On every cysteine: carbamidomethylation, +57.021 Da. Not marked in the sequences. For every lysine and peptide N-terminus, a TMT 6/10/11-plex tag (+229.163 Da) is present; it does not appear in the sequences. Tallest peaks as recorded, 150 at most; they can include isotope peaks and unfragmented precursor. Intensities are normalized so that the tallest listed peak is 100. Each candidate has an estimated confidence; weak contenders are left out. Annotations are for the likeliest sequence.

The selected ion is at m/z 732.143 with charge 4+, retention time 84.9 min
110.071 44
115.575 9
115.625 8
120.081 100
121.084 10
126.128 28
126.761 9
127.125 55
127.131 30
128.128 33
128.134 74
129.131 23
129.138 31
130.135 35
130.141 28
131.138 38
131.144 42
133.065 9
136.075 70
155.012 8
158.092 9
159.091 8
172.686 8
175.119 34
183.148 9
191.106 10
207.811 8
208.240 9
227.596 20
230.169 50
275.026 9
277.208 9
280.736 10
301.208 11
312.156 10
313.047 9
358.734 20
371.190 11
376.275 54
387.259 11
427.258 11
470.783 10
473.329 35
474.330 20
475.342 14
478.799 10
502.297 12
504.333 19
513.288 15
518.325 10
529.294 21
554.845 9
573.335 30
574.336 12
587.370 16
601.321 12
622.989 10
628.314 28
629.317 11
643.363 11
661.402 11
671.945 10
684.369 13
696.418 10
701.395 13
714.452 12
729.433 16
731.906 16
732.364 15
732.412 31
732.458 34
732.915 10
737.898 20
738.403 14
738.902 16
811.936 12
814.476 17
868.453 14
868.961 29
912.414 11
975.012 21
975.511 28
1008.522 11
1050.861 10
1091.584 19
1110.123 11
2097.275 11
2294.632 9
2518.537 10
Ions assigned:
- y(1), 175.12
- y(4), 502.30
- y(5), 573.34
- y(6), 701.40
- y(7), 814.48
- y(10), 1091.58
- b(1), 301.21
- b(3), 513.29
- b(4), 628.31
- b(9)^2, 737.90
- b(11)^2, 868.45
- b(14)^2, 975.01
- y(1)-NH3, 158.09
- y(6)-NH3, 684.37
- int FNLK, 732.46
- imm. F, 120.08
- imm. Y, 136.08
- intact tag, 230.17
- tag reporter, 126.13
- tag reporter, 127.13
- tag reporter, 127.13
- tag reporter, 128.13
- tag reporter, 128.13
- tag reporter, 129.13
- tag reporter, 129.14
- tag reporter, 130.14
- tag reporter, 130.14
- tag reporter, 131.14
- tag reporter, 131.14
- imm. F M+1, 121.08
- y(5) M+1, 574.34
- b(4) M+1, 629.32
- b(9)^2 M+1, 738.40
- b(9)^2 M+2, 738.90
- b(14)^2 M+1, 975.51
Leading candidate: APN(deam)DFNLKDFNVGGYIQAVLDR
Confidence: very strong, 98%
Mods: deamidation on N3 | Chemical formula: C127[13C]8H207N31[15N]2O39 | Calculated monoisotopic mass: 2924.5438 Da | Share of listed intensity explained: 57% | Cleavages seen: 12 of 21 | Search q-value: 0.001 | Observed mass: 2924.543 Da | Residues whose order the peaks leave open: P2-N3, F5-D9, F10-N11, V19-D21

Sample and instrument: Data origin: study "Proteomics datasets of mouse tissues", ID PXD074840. Origin (species): Mus musculus. Conditions of this sample: strain: C57BL/6N; sex: male and female mixed in TMT set. Cleavage enzyme: trypsin. Tandem mass spectra were obtained on Orbitrap Exploris 240 by means of HCD fragmentation.